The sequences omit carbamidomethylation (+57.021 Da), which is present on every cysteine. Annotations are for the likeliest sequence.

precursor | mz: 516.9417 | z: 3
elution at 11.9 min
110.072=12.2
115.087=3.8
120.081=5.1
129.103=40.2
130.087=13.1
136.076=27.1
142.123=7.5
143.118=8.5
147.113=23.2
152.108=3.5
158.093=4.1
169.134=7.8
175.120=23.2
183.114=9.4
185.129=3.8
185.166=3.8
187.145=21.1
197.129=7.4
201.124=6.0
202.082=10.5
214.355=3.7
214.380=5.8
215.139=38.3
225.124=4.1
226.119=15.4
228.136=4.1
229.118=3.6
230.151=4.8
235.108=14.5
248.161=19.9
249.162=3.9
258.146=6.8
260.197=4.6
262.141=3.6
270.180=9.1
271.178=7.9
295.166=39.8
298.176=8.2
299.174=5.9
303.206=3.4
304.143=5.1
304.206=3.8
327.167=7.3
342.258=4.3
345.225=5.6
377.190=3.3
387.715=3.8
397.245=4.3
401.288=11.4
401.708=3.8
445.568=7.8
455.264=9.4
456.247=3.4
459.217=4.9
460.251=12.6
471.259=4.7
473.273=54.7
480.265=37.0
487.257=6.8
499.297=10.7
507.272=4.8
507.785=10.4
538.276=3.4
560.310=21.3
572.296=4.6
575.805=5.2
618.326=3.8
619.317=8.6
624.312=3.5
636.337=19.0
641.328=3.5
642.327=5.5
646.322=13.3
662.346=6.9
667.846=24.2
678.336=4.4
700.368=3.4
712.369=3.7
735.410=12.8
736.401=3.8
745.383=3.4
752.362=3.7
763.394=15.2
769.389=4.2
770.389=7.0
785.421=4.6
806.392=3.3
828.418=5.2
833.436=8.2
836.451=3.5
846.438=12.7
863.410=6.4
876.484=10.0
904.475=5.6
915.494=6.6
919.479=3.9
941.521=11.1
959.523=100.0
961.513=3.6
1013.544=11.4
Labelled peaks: y1 +R 175.120 | y3 +VA 345.225 | y4 +D 460.251 | y6 +TT 662.346 | y7 +T 763.394 | y8 +L 876.484 | y9 +H 1013.544 | y9(2+) 507.272 | y10(2+) +H 575.805 | y11(2+) +S 619.317 | y12(2+) +P 667.846 | y12(3+) 445.568 | b2 +LT 215.139 | y1-17 158.093 | y7-18 745.383 | b2-18 197.129 | a2 187.145 | internal PSHHL 572.296 | H immonium 110.072
First choice: LTPSHHLTTTDVAR (0.99)
Formula: C66H109N21O22
Theoretical neutral mass: 1547.8056 Da
Precursor error: -1.5 ppm
Intensity explained: 22%
Cleavages seen: 10 of 13
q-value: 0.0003
From protein: Dolichyl-diphosphooligosaccharide--protein glycosyltransferase subunit 2 isoform X1 (rpn2, A0AC58GPH3)
Position in protein: 21-34
Measured neutral mass: 1547.803 Da
Cleavage: one end was not made by the enzyme
Stretches of unproven order: L1-T2, V12-A13

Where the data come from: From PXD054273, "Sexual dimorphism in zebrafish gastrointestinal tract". Species sampled: Danio rerio. Recorded for this sample: material: gastrointestinal tract. The protease here was trypsin. Spectra from Q Exactive HF, fragmentation method HCD.